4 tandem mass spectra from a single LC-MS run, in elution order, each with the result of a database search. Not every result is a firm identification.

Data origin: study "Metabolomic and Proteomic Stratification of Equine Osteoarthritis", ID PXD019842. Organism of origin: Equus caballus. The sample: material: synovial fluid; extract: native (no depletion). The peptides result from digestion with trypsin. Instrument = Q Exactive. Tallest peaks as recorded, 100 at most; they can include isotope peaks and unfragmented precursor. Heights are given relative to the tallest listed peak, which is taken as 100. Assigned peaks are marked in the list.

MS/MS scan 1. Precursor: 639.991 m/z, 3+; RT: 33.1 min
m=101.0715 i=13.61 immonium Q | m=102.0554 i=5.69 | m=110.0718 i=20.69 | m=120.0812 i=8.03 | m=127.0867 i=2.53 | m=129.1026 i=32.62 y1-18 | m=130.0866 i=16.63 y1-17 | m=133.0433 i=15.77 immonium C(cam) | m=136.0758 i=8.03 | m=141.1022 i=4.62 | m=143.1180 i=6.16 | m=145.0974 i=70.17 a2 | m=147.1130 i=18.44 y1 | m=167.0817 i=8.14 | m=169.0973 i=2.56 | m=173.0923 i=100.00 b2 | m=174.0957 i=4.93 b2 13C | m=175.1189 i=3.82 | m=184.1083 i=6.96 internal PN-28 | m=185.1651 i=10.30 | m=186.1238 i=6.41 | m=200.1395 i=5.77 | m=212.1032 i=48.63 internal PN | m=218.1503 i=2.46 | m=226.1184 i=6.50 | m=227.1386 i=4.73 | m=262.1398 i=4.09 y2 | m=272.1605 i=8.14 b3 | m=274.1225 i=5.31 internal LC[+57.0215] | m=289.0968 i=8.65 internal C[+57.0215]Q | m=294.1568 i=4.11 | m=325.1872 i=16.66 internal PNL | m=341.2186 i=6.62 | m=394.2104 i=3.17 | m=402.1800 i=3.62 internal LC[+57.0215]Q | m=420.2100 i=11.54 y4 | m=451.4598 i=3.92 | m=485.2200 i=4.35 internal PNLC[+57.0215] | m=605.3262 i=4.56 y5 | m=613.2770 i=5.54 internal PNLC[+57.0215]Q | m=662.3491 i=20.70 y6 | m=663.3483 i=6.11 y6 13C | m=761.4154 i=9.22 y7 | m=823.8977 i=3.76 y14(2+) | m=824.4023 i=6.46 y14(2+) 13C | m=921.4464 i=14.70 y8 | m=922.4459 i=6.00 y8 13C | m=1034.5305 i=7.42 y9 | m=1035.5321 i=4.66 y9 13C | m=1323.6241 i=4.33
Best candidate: TAVPNLC[+57.0215]QLC[+57.0215]VGK[+57.0215]GTDK (favoured)

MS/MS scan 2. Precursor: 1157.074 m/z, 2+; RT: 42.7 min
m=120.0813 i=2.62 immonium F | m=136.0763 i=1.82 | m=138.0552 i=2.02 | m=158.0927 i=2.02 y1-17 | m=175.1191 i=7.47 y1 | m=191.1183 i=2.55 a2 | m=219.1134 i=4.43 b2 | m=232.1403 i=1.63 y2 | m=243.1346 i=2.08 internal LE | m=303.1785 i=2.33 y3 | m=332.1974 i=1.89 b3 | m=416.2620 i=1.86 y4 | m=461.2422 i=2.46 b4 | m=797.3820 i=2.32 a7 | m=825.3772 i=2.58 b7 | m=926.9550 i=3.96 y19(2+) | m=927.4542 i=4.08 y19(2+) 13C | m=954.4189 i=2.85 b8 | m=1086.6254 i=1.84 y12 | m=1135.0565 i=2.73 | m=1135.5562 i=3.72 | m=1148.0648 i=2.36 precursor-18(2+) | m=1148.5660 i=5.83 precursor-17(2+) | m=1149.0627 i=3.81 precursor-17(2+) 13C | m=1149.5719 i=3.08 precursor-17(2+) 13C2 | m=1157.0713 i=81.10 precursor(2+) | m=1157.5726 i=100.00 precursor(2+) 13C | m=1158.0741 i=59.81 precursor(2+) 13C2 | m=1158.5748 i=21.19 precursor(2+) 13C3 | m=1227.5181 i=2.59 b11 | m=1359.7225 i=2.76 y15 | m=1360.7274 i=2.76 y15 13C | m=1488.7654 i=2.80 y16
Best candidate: AFLEVNEEGSEAAASTAVVIAGR with a sodium ion in place of a proton (+21.982 Da) (unlocalised) (uncertain)

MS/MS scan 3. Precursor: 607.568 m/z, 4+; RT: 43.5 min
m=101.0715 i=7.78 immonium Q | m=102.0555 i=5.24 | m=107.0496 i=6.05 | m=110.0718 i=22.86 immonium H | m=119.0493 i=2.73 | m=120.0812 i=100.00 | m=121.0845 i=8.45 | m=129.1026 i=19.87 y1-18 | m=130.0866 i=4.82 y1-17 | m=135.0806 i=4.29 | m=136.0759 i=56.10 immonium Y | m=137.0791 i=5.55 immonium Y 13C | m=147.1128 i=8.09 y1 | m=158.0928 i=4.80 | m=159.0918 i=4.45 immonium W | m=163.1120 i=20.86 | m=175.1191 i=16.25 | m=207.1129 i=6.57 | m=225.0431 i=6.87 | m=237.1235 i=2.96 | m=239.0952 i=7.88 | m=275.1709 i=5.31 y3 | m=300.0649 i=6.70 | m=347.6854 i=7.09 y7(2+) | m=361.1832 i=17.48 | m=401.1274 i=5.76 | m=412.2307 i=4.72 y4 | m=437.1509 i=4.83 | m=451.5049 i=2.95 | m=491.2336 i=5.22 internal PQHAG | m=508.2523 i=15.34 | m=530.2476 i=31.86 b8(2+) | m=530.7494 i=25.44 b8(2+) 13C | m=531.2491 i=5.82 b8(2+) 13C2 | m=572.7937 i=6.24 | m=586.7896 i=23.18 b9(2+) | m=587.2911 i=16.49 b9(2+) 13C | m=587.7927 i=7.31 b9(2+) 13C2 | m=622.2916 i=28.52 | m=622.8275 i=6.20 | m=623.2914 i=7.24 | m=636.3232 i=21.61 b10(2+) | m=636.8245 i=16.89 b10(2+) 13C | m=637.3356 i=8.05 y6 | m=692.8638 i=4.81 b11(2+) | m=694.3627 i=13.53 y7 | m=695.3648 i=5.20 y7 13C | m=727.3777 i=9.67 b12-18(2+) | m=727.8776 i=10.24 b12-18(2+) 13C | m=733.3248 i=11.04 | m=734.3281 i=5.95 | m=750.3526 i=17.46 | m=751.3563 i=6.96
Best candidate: AQH[+57.0215]RHWADLVLSYVGPQHAGK (outside chance); AQHRH[+57.0215]WADLVLSYVGPQHAGK (outside chance); [+57.0215]-AQHRHWADLVLSYVGPQHAGK (outside chance)
The peaks do not settle the modification site.

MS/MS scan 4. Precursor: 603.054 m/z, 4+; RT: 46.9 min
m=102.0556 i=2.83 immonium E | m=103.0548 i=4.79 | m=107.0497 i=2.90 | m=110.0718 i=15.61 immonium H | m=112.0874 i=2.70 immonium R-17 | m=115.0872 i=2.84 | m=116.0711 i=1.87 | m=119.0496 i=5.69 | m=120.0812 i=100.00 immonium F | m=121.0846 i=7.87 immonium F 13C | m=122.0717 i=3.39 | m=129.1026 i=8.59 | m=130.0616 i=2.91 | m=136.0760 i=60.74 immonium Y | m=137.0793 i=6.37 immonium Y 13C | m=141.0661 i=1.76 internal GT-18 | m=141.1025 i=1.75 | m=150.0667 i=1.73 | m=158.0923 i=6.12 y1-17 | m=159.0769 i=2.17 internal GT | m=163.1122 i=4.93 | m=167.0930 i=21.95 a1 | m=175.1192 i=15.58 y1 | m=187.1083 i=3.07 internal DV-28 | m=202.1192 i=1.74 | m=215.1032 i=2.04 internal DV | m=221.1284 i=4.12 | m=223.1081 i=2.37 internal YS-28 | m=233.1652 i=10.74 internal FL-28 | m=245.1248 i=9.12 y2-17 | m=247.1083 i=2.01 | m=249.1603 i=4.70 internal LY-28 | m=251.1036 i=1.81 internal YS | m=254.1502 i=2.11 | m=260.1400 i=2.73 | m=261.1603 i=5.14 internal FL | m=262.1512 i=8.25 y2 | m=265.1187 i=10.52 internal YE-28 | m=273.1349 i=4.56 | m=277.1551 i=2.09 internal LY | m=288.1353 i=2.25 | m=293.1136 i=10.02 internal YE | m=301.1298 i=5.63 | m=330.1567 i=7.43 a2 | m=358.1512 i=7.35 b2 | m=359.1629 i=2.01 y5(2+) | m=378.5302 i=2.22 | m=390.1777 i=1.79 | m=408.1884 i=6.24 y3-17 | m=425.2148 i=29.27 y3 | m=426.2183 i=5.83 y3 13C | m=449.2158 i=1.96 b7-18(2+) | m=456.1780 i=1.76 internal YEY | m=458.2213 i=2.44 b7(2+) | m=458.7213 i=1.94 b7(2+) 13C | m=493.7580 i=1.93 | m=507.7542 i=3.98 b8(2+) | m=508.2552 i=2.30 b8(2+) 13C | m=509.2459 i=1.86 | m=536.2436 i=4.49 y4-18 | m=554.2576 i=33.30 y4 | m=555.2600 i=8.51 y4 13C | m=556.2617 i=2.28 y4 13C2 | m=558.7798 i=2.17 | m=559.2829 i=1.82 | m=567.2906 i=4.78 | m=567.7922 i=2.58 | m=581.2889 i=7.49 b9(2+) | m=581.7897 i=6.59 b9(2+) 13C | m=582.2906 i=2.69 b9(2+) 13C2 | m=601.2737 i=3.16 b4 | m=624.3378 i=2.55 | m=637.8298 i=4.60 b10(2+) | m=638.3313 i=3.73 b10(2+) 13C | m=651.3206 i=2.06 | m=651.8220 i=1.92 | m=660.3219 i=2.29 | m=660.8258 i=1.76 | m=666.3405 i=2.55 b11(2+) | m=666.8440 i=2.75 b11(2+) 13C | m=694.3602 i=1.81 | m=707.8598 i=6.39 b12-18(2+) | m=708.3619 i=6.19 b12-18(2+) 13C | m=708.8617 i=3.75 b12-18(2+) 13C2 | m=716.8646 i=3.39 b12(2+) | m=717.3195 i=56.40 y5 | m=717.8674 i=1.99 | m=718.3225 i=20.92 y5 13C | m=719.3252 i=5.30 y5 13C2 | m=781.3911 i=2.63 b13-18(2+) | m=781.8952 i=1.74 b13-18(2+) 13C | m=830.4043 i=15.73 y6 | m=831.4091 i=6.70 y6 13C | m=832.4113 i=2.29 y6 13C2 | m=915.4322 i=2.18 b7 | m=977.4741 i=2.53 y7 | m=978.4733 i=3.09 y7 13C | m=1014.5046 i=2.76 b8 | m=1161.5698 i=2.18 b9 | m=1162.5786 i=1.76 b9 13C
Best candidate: [+57.0215]-HYKDAKDVFLGTFLYEYSR (uncertain); H[+57.0215]YKDAKDVFLGTFLYEYSR (outside chance); HYK[+57.0215]DAKDVFLGTFLYEYSR (outside chance)
The peaks do not settle the modification site.